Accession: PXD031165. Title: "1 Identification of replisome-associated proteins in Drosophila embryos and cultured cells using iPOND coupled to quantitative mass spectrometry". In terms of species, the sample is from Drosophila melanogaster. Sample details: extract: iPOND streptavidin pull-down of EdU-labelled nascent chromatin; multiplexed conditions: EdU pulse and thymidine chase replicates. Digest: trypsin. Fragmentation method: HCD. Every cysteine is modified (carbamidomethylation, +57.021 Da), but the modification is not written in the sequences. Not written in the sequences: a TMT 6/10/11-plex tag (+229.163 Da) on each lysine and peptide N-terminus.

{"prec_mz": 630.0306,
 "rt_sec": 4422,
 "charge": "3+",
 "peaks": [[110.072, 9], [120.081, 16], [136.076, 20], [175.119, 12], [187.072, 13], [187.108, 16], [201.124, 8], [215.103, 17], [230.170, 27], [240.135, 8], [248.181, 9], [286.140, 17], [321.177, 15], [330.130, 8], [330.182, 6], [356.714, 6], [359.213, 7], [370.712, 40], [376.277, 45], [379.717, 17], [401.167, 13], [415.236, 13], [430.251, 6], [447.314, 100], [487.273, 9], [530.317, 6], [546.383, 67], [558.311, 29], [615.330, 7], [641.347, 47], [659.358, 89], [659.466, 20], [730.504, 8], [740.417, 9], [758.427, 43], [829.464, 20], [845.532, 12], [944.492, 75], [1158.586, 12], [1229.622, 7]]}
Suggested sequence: Q(deam)AGATVADVDALVAK
How sure: very high, 99%
Other possibilities: none
Mods: deamidation on Q1
Precursor mass error: -1.0 ppm
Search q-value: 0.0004
Protein's organism: Drosophila melanogaster
Observed mass: 1887.070 Da
Assignments:
int(AD): 187.072
int(DV-28): 187.108
int(TV): 201.124
int(DV): 215.103
whole tag: 230.170
int(VAD): 286.140
int(DVD): 330.130
b1: 359.213
y1: 376.277
int(ADVD): 401.167
b2: 430.251
y2: 447.314
b3: 487.273
y8^2+: 530.317
y3: 546.383
b4: 558.311
b5-18: 641.347
b5: 659.358
y4: 659.466
y5: 730.504
b6-18: 740.417
b6: 758.427
b7: 829.464
y6: 845.532
b8: 944.492
b10: 1158.586
b11: 1229.622